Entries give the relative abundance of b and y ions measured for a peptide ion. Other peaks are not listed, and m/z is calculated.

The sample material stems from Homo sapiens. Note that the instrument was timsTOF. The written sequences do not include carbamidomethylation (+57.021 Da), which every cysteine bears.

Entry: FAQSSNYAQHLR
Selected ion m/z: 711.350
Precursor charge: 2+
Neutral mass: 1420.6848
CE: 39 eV
- 425.2619 : 999 (y3)
- 553.3205 : 732 (y4)
- 624.3576 : 724 (y5)
- 787.4210 : 427 (y6)
- 798.3417 : 564 (b7)
- 901.4639 : 480 (y7)
- 988.4959 : 404 (y8)
- 1075.5280 : 366 (y9)
- 1203.5865 : 69 (y10)
- 1274.6237 : 168 (y11)
$$$$

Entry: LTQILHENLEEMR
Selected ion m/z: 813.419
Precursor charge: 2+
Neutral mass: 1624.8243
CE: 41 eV
- 343.1976 : 961 (b3)
- 456.2816 : 999 (b4)
- 569.3657 : 780 (b5)
- 706.4246 : 657 (b6)
- 791.3716 : 133 (y6)
- 835.4672 : 723 (b7)
- 1057.4731 : 247 (y8)
- 1170.5571 : 619 (y9)
$$$$

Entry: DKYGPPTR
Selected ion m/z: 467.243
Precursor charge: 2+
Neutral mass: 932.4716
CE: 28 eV
- 244.1292 : 397 (b2)
- 373.2194 : 304 (y3)
- 407.1925 : 490 (b3)
- 464.2140 : 447 (b4)
- 470.2722 : 807 (y4)
- 527.2936 : 633 (y5)
- 690.3569 : 999 (y6)
$$$$

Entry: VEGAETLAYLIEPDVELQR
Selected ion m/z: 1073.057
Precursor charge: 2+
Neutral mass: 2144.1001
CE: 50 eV
- 416.2616 : 485 (y3)
- 486.2195 : 417 (b5)
- 545.3042 : 422 (y4)
- 587.2672 : 594 (b6)
- 644.3726 : 274 (y5)
- 700.3512 : 285 (b7)
- 771.3883 : 382 (b8)
- 856.4523 : 400 (y7)
- 934.4517 : 354 (b9)
- 985.4949 : 228 (y8)
- 1047.5356 : 63 (b10)
- 1098.5790 : 999 (y9)
- 1160.6198 : 188 (b11)
- 1211.6631 : 160 (y10)
- 1289.6624 : 263 (b12)
- 1374.7263 : 303 (y11)
- 1445.7634 : 245 (y12)
$$$$

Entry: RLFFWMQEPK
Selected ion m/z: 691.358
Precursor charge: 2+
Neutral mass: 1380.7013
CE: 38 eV
- 244.1656 : 999 (y2)
- 373.2082 : 649 (y3)
- 501.2668 : 521 (y4)
- 564.3293 : 658 (b4)
- 750.4086 : 470 (b5)
- 818.3865 : 632 (y6)
- 881.4491 : 376 (b6)
- 1009.5076 : 452 (b7)
- 1112.5233 : 487 (y8)
- 1138.5503 : 290 (b8)
$$$$

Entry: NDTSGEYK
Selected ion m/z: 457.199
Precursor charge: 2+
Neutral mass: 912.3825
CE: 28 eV
- 230.0771 : 687 (b2)
- 310.1761 : 999 (y2)
- 439.2187 : 456 (y3)
- 496.2402 : 471 (y4)
- 583.2722 : 280 (y5)
- 684.3199 : 464 (y6)
- 799.3469 : 320 (y7)
$$$$

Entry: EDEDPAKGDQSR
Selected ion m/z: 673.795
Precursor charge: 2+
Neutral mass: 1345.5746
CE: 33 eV
- 245.0768 : 264 (b2)
- 489.1464 : 419 (b4)
- 562.2580 : 567 (y5)
- 690.3529 : 277 (y6)
- 761.3900 : 309 (y7)
- 785.3312 : 219 (b7)
- 858.4428 : 999 (y8)
- 973.4697 : 400 (y9)
$$$$

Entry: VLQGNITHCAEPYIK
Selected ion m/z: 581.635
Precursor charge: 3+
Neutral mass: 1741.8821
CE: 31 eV
- 260.1969 : 500 (y2)
- 423.2602 : 602 (y3)
- 509.2448 : 801 (y8^2)
- 512.2557 : 745 (b9^2)
- 520.3130 : 634 (y4)
- 559.7686 : 888 (y9^2)
- 616.3106 : 777 (y10^2)
- 649.3555 : 809 (y5)
- 673.3321 : 634 (y11^2)
- 701.8428 : 658 (y12^2)
- 742.3536 : 325 (b13^2)
- 765.8721 : 999 (y13^2)
- 798.8956 : 539 (b14^2)
- 822.4141 : 936 (y14^2)
- 880.4233 : 222 (y7)
- 1017.4822 : 539 (y8)
- 1118.5299 : 222 (y9)
$$$$

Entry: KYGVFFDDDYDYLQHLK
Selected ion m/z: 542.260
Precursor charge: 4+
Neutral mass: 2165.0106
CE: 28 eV
- 349.1870 : 595 (b3)
- 397.2558 : 389 (y3)
- 458.7480 : 633 (y7^2)
- 525.3143 : 435 (y4)
- 595.3239 : 541 (b5)
- 597.7931 : 572 (y9^2)
- 638.3984 : 336 (y5)
- 786.3542 : 686 (y12^2)
- 801.4617 : 999 (y6)
- 916.4887 : 511 (y7)
- 1079.5520 : 236 (y8)
$$$$

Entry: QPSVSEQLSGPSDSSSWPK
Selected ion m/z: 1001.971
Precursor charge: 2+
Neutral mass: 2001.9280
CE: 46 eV
- 499.2511 : 390 (b5)
- 691.3409 : 657 (y6)
- 756.3522 : 961 (b7)
- 869.4363 : 599 (b8)
- 893.4000 : 999 (y8)
- 1047.4741 : 542 (y10)
- 1134.5062 : 380 (y11)
- 1247.5902 : 780 (y12)
- 1591.7235 : 86 (y15)
$$$$

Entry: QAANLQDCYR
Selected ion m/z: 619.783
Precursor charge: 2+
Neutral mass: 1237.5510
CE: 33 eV
- 200.1030 : 234 (b2)
- 271.1401 : 172 (b3)
- 338.1823 : 218 (y2)
- 385.1830 : 113 (b4)
- 498.2129 : 541 (y3)
- 498.2671 : 199 (b5)
- 613.2399 : 646 (y4)
- 626.3256 : 234 (b6)
- 741.2985 : 999 (y5)
- 741.3526 : 129 (b7)
- 854.3825 : 423 (y6)
- 968.4254 : 175 (y7)
- 1039.4625 : 530 (y8)
- 1110.4996 : 140 (y9)
$$$$

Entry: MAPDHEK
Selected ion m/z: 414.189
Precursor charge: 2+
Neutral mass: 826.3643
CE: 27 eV
- 276.1554 : 999 (y2)
- 413.2143 : 582 (y3)
- 528.2413 : 856 (y4)
- 625.2940 : 966 (y5)
- 681.2661 : 340 (b6)
- 696.3311 : 549 (y6)
$$$$

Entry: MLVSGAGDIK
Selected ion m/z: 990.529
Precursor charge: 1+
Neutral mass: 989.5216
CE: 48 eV
- 432.2453 : 612 (y4)
- 503.2824 : 764 (y5)
- 560.3038 : 285 (y6)
- 616.3123 : 530 (b7)
- 647.3359 : 907 (y7)
- 731.3392 : 999 (b8)
- 746.4043 : 530 (y8)
- 844.4233 : 652 (b9)
$$$$